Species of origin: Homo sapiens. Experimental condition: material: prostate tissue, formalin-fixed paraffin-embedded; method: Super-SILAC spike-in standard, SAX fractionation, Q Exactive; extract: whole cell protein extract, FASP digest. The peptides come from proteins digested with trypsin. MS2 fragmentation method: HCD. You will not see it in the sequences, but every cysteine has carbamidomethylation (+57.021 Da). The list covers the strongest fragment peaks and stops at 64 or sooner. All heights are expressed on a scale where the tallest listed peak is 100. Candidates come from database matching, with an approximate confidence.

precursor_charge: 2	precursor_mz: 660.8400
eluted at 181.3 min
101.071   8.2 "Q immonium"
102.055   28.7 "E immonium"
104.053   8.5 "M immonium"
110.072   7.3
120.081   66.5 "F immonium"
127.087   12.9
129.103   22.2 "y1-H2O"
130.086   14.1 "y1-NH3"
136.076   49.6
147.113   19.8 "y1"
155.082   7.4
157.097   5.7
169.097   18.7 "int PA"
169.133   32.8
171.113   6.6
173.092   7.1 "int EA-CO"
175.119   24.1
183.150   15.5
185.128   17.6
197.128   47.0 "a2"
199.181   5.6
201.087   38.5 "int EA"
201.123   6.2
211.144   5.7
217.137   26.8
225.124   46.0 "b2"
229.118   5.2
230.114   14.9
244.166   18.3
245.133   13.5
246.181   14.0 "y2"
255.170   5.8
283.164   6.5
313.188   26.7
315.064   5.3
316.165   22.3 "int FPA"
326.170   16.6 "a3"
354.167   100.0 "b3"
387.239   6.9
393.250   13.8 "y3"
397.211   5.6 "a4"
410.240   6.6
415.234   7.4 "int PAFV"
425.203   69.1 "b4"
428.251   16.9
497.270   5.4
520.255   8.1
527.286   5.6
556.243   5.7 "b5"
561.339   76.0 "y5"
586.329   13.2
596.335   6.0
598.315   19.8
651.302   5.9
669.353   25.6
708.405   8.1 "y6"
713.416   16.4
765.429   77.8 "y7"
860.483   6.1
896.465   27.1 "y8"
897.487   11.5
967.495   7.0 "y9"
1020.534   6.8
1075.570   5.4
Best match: [Gln->pyro-Glu]-QIEAMGFPAFVK (99%)
Mods: cyclisation to pyroglutamate on the N-terminus
Chemical formula: C63H93N13O16S
Theoretical neutral mass: 1319.6584 Da
Precursor mass error: +5.3 ppm
Explained intensity: 61%
Bonds covered: 9 of 11
Protein's organism: Homo sapiens
Measured neutral mass: 1319.665 Da
Order taken from the database: Q1-I2, P8-A9